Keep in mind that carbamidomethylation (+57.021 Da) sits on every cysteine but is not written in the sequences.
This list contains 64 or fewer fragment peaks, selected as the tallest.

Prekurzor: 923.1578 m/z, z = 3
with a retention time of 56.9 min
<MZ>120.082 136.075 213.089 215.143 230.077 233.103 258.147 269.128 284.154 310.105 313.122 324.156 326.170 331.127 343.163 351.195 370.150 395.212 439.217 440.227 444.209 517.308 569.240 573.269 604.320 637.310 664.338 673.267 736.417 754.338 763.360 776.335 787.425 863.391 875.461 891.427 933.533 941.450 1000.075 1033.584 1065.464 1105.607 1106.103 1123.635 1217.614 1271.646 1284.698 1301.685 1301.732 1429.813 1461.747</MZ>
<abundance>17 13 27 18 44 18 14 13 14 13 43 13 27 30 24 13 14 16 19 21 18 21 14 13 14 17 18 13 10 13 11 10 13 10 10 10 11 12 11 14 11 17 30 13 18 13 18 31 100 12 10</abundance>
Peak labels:
* 664.338 = y5
* 933.533 = y7
* 1301.732 = y11
* 1429.813 = y12
* 1105.607 = y19++
* 230.077 = b2
* 331.127 = b3
* 444.209 = b4
* 258.147 = y2-H2O
* 324.156 = y5-NH3++
* 1284.698 = y11-NH3
* 326.170 = internal PDI
* 343.163 = internal DIN
* 136.075 = imm Y
* 1106.103 = y19++ iso1
Best hit: NDTLNPDINIDLKPTAVLRPYQEK
Probability: 0.90
Molecular formula: C122H199N33O40; From protein: General transcription and DNA repair factor IIH helicase/translocase subunit XPB (Ercc3, P49135); Protein's organism: Mus musculus; Residues whose order the peaks leave open: N1-D2, P6-L12, P14-V17, L18-R19, P20-K24

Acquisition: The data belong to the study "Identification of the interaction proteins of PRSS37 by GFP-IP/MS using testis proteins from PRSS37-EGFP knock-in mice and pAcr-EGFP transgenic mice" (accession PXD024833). Species: Mus musculus. The sample: material: testis; genotype: PRSS37-EGFP knock-in heterozygous; extract: anti-GFP immunoprecipitation. Digestion enzyme: trypsin. Spectrometer: TripleTOF 5600.